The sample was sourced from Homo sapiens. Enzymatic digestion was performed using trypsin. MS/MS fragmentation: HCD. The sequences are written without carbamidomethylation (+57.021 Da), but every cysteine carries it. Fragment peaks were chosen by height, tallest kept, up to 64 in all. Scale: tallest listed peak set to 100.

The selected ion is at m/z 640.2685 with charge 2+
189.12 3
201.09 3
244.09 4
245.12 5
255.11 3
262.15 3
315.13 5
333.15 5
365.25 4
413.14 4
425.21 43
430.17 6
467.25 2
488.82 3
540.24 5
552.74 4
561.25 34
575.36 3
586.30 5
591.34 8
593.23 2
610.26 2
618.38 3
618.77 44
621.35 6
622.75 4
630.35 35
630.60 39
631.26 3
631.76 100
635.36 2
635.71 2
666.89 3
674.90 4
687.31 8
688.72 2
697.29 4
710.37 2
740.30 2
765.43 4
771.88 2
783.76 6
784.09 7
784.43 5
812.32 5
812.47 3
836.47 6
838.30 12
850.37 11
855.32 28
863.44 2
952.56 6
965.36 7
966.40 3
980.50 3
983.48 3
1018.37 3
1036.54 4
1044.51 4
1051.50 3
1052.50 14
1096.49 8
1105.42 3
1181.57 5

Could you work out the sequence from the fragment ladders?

A neutral mass of 1278.522 Da follows from the precursor at m/z 640.2685 with charge 2+.

y ladder from the C-terminus, baseline water + proton = 19.018:
y2 262.15: +243.13 = a gap that may be D + K, or R + S (this step gives no order)
y3 425.21: +163.06 = Y
y4 540.24: +115.03 = D
y5 687.31: +147.07 = F
y6 850.37: +163.06 = Y
From the last y ion up to MH+: 429.16 = a gap, not read here

b series, reading in from the N-terminus, initial value a proton (1.007):
b? 430.17: +429.16 = a gap, not read here
b? 593.23: +163.06 = Y
b? 740.30: +147.07 = F
b? 855.32: +115.02 = D
b? 1018.37: +163.05 = Y
b? 1105.42: +87.05 = S
From the end of the b ladder to the whole peptide (MH+, less water): 156.10 = R

These steps get as far as {429.16}YFDYSR, leaving the gaps open.

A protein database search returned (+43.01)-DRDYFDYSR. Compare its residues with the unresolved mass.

429.16 = (+43.01)-DRD (calculated 429.161)
The whole peptide comes to 1278.527 Da, against 1278.522 measured.

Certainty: very high, 99%
Annotated peaks:
precursor-NH3 2+	631.76
y(3)	425.21
y(8) 2+	561.25
b(6)	855.32
b(6)-NH3	838.30
y(6)	850.37
y(5)	687.31
b(3)	430.17
y(4)	540.24
y(2)-NH3	245.12
b(3)-NH3	413.14
y(8)-NH3 2+	552.74
b(7)	1018.37
y(2)	262.15
precursor-H2O 2+	631.26
b(8)	1105.42
b(4)	593.23
b(5)	740.30